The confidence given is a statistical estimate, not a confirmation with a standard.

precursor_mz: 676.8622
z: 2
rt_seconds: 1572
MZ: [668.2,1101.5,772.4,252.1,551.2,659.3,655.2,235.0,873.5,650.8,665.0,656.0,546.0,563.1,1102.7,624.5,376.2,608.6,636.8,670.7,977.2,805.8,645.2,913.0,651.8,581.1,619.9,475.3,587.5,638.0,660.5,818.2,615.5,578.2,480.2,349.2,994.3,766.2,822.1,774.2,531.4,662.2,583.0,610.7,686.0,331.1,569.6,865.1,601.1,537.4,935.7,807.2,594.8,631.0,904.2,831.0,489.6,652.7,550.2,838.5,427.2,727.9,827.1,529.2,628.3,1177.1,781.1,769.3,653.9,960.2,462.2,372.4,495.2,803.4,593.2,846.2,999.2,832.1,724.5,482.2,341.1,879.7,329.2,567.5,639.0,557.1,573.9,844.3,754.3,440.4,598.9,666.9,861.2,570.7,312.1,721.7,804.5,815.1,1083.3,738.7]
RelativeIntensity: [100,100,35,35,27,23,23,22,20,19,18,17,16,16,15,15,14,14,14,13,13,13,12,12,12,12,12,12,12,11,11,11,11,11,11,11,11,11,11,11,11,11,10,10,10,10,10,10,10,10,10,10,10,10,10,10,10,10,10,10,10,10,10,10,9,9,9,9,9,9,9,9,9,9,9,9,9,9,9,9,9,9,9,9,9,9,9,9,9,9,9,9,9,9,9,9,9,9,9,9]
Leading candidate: NHPMTPEAVK(tmt)
Certainty: 99%
Chemical formula: C56[13C]4H98N15[15N]O17S
Monoisotopic mass: 1351.7121 Da
Matched intensity: 32%
Bonds covered: 7 of 9
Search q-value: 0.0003
Protein: Peroxisomal multifunctional enzyme type 2 (HSD17B4, P51659)
Taxon: Homo sapiens
Order not fixed by the main ion series: N1-H2, P6-E7
Peak identities: b2-NH3 at 235.0; b2 at 252.1; b3-H2O at 331.1; b3 at 349.2; y1 at 376.2; b4-H2O at 462.2; y2 at 475.3; b4 at 480.2; b5-H2O at 563.1; b5 at 581.1; parent-H2O^2 at 668.2; y5 at 772.4; b7 at 807.2; y6 at 873.5; y8 at 1101.5; y8+i at 1102.7

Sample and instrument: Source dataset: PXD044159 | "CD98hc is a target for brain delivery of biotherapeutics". The analysed material came from Homo sapiens. Digestion was done with trypsin. Measured on Orbitrap Fusion (CID). The fragment scans are low resolution (about ±0.5 m/z).